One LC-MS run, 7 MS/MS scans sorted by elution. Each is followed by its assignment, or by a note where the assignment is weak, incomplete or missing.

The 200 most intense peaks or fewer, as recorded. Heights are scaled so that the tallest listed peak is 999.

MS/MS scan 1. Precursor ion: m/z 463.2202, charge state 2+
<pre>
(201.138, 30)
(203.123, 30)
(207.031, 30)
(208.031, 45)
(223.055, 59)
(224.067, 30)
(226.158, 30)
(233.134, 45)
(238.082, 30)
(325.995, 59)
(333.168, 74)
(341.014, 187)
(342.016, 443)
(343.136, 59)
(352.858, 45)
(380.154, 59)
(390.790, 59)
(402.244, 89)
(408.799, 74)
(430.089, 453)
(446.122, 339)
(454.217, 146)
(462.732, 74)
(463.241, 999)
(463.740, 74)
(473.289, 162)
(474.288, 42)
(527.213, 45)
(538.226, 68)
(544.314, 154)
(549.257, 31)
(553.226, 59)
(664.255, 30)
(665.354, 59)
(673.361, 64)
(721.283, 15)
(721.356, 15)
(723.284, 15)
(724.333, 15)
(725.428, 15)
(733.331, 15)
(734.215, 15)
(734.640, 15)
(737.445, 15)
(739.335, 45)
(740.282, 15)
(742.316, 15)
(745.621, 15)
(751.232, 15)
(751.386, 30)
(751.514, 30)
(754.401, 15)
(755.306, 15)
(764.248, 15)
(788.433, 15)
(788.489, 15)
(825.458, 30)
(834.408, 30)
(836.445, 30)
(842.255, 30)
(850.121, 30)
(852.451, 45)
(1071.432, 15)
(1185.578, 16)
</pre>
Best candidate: unknown

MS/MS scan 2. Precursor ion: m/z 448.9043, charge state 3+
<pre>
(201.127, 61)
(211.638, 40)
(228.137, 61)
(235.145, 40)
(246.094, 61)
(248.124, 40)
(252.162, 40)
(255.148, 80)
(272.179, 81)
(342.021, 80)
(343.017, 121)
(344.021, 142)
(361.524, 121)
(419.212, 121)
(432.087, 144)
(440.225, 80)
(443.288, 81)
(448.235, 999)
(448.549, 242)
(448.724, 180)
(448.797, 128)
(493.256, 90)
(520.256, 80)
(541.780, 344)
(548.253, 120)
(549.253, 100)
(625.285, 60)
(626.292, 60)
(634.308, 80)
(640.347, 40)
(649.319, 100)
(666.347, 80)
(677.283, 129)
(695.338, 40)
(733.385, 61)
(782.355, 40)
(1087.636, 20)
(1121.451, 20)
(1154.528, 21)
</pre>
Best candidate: not identified

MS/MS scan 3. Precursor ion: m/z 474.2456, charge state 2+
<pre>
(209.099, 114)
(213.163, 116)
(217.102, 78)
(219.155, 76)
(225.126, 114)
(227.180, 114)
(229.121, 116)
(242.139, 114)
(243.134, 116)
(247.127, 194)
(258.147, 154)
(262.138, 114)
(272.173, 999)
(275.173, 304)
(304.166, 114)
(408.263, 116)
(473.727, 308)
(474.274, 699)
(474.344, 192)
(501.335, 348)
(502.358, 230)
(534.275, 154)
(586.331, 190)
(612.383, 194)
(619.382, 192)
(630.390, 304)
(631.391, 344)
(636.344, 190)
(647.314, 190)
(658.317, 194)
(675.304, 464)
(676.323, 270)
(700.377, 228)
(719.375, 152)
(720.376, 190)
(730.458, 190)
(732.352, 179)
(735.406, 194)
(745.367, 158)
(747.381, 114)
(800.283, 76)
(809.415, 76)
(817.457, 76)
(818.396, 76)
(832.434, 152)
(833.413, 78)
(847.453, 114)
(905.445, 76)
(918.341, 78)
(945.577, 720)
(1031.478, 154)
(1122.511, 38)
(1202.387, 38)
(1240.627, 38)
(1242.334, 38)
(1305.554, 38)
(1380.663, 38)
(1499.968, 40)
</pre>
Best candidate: no peptide assigned

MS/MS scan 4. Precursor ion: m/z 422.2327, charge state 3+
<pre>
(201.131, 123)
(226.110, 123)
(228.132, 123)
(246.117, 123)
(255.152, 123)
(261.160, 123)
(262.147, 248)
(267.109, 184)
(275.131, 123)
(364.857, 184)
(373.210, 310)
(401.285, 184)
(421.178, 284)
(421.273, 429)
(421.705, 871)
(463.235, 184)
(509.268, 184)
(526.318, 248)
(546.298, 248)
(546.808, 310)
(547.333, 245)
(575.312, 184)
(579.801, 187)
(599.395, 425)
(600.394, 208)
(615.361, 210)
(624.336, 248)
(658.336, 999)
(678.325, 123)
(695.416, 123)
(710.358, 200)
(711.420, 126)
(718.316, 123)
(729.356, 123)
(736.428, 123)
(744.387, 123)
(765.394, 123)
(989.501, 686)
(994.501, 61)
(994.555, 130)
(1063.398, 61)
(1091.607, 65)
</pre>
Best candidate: no peptide assigned

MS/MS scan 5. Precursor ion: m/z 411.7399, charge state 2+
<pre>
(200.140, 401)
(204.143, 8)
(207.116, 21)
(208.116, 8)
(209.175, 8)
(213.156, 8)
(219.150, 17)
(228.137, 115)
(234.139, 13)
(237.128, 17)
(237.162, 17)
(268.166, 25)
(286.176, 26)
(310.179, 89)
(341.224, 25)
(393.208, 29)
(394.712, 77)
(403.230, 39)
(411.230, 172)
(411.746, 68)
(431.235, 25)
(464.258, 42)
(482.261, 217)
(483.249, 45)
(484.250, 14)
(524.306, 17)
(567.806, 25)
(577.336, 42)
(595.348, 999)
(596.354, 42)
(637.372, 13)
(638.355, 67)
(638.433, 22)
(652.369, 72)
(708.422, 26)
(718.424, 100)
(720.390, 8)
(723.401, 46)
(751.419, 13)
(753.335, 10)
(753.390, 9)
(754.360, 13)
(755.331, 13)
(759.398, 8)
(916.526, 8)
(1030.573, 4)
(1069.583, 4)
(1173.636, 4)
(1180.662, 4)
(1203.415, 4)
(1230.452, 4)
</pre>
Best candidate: no peptide assigned

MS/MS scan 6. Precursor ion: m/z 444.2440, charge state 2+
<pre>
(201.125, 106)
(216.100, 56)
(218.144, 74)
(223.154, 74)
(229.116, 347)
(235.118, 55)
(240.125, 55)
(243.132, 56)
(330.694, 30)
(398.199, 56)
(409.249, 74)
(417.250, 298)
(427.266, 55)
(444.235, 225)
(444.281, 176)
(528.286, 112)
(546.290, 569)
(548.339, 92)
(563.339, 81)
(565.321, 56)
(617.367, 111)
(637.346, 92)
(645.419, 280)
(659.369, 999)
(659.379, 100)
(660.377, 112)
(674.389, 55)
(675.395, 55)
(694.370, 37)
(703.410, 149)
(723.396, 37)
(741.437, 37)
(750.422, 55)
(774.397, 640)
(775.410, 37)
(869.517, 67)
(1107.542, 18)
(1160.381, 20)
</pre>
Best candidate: LDIEIER
Conf.: leaning, 80%
Could also be: anything else - doubtful, 20%
Fragment ions: 201.125 = a2, 229.116 = b2, 243.132 = int IE, 417.250 = y3, 528.286 = y4-H2O, 546.290 = y4, 659.369 = y5, 660.377 = y5 M+1, 774.397 = y6

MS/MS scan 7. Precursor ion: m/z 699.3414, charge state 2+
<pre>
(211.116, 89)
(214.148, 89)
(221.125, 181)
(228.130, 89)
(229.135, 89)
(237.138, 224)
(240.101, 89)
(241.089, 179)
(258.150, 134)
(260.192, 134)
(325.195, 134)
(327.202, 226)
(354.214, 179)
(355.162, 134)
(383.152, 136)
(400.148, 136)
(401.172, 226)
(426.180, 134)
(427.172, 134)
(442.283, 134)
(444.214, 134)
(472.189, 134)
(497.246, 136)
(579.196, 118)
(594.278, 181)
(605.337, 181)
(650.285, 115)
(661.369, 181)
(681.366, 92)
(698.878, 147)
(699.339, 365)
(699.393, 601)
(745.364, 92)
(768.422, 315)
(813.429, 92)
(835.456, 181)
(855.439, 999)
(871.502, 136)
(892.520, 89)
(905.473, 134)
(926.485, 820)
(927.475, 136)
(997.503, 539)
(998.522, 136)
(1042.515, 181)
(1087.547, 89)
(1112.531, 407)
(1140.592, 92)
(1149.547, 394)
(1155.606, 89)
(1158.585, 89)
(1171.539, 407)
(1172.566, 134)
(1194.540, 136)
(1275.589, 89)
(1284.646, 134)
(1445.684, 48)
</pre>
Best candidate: not identified

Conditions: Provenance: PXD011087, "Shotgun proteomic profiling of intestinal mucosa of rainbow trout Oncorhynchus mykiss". Taxonomy: Oncorhynchus mykiss. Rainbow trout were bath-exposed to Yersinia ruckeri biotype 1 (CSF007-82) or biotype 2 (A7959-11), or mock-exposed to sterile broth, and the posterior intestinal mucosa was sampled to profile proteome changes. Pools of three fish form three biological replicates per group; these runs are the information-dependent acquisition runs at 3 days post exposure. Posterior intestinal mucosa scraped, pooled from 3 fish, lysed in urea/thiourea/CHAPS buffer, FASP digestion with trypsin/Lys-C, iRT peptides spiked; microflow C18 LC on TripleTOF 5600+, information-dependent acquisition (Top-40) for library, SWATH for quantification. Digestion enzyme: trypsin. Data acquired on TripleTOF 5600.